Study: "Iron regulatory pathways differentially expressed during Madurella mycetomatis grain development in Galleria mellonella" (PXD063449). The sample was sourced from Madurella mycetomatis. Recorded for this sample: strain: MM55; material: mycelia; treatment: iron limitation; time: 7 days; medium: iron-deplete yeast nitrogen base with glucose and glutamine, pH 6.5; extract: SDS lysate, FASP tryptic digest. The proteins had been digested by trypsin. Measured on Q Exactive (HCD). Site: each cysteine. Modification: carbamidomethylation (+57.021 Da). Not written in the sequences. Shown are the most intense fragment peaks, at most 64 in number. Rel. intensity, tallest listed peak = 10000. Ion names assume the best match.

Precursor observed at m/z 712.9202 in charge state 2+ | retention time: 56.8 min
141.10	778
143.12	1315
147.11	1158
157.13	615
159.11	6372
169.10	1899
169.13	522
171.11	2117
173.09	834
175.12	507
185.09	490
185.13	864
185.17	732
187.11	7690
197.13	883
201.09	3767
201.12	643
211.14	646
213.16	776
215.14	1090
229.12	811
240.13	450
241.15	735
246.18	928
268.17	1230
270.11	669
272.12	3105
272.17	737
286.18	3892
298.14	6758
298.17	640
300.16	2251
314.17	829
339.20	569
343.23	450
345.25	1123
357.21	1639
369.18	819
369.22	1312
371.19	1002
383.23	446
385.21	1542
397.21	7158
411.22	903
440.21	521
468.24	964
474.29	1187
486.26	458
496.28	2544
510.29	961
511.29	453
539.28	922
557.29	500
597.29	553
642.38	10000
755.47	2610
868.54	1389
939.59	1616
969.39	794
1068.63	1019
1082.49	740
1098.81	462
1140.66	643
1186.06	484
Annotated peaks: 147.11 (y1 +K), 246.18 (y2 +V), 345.25 (y3 +V), 474.29 (y4 +E), 642.38 (y6 +PA), 755.47 (y7 +I), 868.54 (y8 +I), 939.59 (y9 +A), 1068.63 (y10 +E), 187.11 (b2 +SV), 286.18 (b3 +V), 357.21 (b4 +A), 486.26 (b5 +E), 557.29 (b6 +A), 169.10 (b2-H2O), 268.17 (b3-H2O), 339.20 (b4-H2O), 468.24 (b5-H2O), 539.28 (b6-H2O), 159.11 (a2), 143.12 (internal VA-CO), 157.13 (internal AI-CO), 171.11 (internal VA), 173.09 (internal AE-CO), 185.13 (internal AI), 201.09 (internal AE), 201.12 (internal EV-CO), 211.14 (internal IP), 229.12 (internal EV), 272.12 (internal AEA), 298.14 (internal PAE), 300.16 (internal VAE), 314.17 (internal EAI), 371.19 (internal VAEA), 385.21 (internal AEAI), 397.21 (internal PAEV), 411.22 (internal IPAE)
Proposed peptide: SVVAEAIIPAEVVK
Confidence: secure
Other candidates: nothing close
PTMs: none
Calculated mass: 1423.8286 Da
Precursor error: -2.0 ppm
Matched intensity: 80%
Backbone bonds with an ion: 11 of 13
Protein: 3-hydroxy-3-methylglutaryl coenzyme A reductase (MMYC01_203498, A0A175W7B1)
Position in protein: 978-991
Species: Madurella mycetomatis
Residues the ladder does not order: S1-V2, P9-A10